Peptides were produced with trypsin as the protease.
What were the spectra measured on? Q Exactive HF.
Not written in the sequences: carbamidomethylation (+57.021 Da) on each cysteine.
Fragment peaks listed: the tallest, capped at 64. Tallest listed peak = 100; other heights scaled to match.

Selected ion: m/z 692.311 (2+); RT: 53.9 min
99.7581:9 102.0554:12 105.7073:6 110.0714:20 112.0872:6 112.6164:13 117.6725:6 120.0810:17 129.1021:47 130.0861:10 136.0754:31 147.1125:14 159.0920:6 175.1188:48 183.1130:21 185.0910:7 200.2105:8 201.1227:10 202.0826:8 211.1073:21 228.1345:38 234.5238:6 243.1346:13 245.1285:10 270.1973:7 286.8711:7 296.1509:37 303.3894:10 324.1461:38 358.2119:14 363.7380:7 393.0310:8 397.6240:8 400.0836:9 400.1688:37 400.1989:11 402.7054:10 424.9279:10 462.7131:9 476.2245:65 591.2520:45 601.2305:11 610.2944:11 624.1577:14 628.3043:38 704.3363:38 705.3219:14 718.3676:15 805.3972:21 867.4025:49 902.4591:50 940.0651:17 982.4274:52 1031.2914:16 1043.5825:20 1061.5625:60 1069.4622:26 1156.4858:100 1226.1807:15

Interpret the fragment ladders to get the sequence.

A neutral mass of 1382.607 Da follows from the precursor at m/z 692.311 with charge 2+.

Starting from water plus a proton (19.018), the y series reads from the C-terminus:
y1 175.1188: +156.1010 = R
y3 476.2245: +301.1057 = possibly D + W (order not shown)
y4 591.2520: +115.0275 = D
y5 704.3363: +113.0843 = L/I
y6 867.4025: +163.0662 = Y
y7 982.4274: +115.0249 = D
y8 1069.4622: +87.0348 = S
y9 1156.4858: +87.0236 = S
What is left from the last y ion to MH+: 227.13 = possibly A + R, or L/I + N, or Q + V (order not shown)

So far the sequence reads (227.13 Da)SSDYLD(301.1057 Da)R, with masses in place of the unread parts. Leu and Ile weigh the same, so both are written L.

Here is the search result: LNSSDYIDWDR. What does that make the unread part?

The gap of 227.13 is LN, calculated 227.127.
The gap of 301.1057 is WD, calculated 301.106.
Peptide mass: 1382.610 Da (calculated).

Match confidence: very strong
What each peak is: y1 175.1188; y3 476.2245; y4 591.2520; y5 704.3363; y6 867.4025; y7 982.4274; y8 1069.4622; y9 1156.4858; b2 228.1345; b2-17 211.1073; internal-NS 202.0826; immonium R-17 112.0872; immonium Y 136.0754; immonium W 159.0920